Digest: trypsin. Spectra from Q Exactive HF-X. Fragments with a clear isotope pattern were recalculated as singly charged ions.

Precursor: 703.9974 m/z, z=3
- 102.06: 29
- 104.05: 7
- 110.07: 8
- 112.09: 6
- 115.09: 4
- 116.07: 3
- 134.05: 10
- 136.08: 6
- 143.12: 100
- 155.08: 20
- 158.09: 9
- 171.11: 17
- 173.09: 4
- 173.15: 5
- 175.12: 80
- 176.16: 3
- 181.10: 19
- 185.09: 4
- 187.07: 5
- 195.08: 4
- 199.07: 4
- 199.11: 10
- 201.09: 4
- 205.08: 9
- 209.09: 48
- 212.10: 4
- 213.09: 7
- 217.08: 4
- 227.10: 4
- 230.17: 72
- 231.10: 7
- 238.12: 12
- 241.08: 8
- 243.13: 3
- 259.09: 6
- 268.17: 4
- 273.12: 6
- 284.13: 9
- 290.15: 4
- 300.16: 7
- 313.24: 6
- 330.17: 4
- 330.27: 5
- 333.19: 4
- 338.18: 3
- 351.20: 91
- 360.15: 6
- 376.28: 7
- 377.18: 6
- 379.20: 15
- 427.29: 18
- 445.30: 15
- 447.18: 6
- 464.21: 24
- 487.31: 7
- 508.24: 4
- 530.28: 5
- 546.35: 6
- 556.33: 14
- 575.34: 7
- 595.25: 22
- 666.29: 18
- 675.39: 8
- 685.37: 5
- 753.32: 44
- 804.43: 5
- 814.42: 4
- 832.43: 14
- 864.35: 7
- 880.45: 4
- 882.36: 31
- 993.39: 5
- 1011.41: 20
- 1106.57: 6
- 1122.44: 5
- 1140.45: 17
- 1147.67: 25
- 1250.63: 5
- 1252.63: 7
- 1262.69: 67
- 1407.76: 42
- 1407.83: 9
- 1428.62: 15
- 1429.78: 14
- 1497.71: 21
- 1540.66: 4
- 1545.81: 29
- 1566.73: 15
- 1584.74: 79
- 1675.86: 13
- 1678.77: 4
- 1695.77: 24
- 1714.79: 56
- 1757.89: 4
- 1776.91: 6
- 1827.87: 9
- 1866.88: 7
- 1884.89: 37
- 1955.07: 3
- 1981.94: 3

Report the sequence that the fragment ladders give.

Neutral mass 2108.970 Da (precursor m/z 703.9974, 3+).

The y ladder begins at 19.018 (water plus a proton) and is read from the C-terminus:
y1 175.12: +156.10 = R
y2 290.15: +115.03 = D
y3 377.18: +87.03 = S
y4 464.21: +87.03 = S
y5 595.25: +131.04 = M
y6 666.29: +71.04 = A
y7 753.32: +87.03 = S
y8 882.36: +129.04 = E
y9 1011.41: +129.05 = E
y10 1140.45: +129.04 = E
y11 1497.71: +357.26 = K(+229.16)
y12 1584.74: +87.03 = S
Subtract the last y ion from the whole peptide (MH+): 525.24 = an open gap

From the N-terminus, the b series, with one proton (1.007) as its origin:
b2 227.10: +226.09 = maybe E + P; order not shown
b3 284.13: +57.03 = G

b 284.13 plus y 1584.74 differs from the neutral mass plus two protons by 242.11 = maybe E + L/I, or N + Q; order not shown

Putting the steps together: (226.09 Da)G(242.11 Da)SK[TMT6plex]EEESAMSSDR. This is not a full sequence.

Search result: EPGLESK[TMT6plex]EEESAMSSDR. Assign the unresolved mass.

Gap 226.09 -> EP (226.095)
Gap 242.11 -> LE (242.127)
Peptide mass: 2108.973 Da (calculated).

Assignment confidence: 0.99
Fragment matches:
a1+ 102.06
immonium M 104.05
immonium R-NH3 112.09
y1-NH3+ 158.09
y1+ 175.12
a2+ 199.11
b2-H2O+ 209.09
b2+ 227.10
tag ion 230.17
PGL internal 268.17
y2-NH3+ 273.12
b3+ 284.13
y2+ 290.15
GLE internal 300.16
LES internal 330.17
y3-NH3+ 360.15
y3+ 377.18
b4-H2O+ 379.20
y4-NH3+ 447.18
y4+ 464.21
b5-H2O+ 508.24
y5+ 595.25
y6+ 666.29
y7+ 753.32
y8-H2O+ 864.35
y8+ 882.36
y9-H2O+ 993.39
y9+ 1011.41
y10-H2O+ 1122.44
y10+ 1140.45
y11+ 1497.71
y12-H2O+ 1566.73
y12+ 1584.74
y13-H2O+ 1695.77